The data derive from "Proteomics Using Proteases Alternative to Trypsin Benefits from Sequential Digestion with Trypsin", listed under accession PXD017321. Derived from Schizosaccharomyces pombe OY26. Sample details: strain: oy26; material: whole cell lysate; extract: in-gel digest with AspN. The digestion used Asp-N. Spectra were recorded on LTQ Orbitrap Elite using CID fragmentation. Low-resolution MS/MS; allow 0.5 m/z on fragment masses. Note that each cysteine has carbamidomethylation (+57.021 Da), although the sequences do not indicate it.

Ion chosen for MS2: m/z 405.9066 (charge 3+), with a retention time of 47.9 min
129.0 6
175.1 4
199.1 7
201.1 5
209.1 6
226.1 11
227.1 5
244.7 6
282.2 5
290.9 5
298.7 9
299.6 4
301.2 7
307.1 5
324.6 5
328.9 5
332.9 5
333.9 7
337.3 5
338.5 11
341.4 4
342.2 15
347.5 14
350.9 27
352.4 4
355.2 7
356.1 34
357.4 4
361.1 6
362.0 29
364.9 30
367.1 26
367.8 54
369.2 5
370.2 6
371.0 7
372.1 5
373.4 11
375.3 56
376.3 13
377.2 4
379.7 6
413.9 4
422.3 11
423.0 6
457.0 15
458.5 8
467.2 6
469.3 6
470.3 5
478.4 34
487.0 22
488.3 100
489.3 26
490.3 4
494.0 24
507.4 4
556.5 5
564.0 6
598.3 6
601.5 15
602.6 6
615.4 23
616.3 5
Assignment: DKENKILSIR, probability 99%
Calculated monoisotopic mass: 1214.6983 Da
Mass error: -0.3 ppm
Cleavages seen: 7 of 9
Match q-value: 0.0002
Neutral mass: 1214.698 Da
Stretches of unproven order: N4-K5, S8-I9
Ion assignments:
129.0 6 none
175.1 4 y_1
199.1 7 none
201.1 5 none
209.1 6 none
226.1 11 b_2-H2O
227.1 5 none
244.7 6 none
282.2 5 none
290.9 5 none
298.7 9 none
299.6 4 none
301.2 7 y_5(2+)
307.1 5 none
324.6 5 none
328.9 5 none
332.9 5 none
333.9 7 none
337.3 5 none
338.5 11 none
341.4 4 none
342.2 15 none
347.5 14 none
350.9 27 none
352.4 4 none
355.2 7 none
356.1 34 none
357.4 4 none
361.1 6 none
362.0 29 none
364.9 30 b_6(2+)
367.1 26 none
367.8 54 y_9(3+)
369.2 5 none
370.2 6 none
371.0 7 none
372.1 5 none
373.4 11 none
375.3 56 y_3
376.3 13 y_3 iso1
377.2 4 none
379.7 6 none
413.9 4 none
422.3 11 y_7(2+)
423.0 6 none
457.0 15 none
458.5 8 none
467.2 6 none
469.3 6 none
470.3 5 none
478.4 34 none
487.0 22 y_8(2+)
488.3 100 y_4
489.3 26 y_4 iso1
490.3 4 none
494.0 24 none
507.4 4 none
556.5 5 none
564.0 6 none
598.3 6 none
601.5 15 y_5
602.6 6 y_5 iso1
615.4 23 b_5
616.3 5 b_5 iso1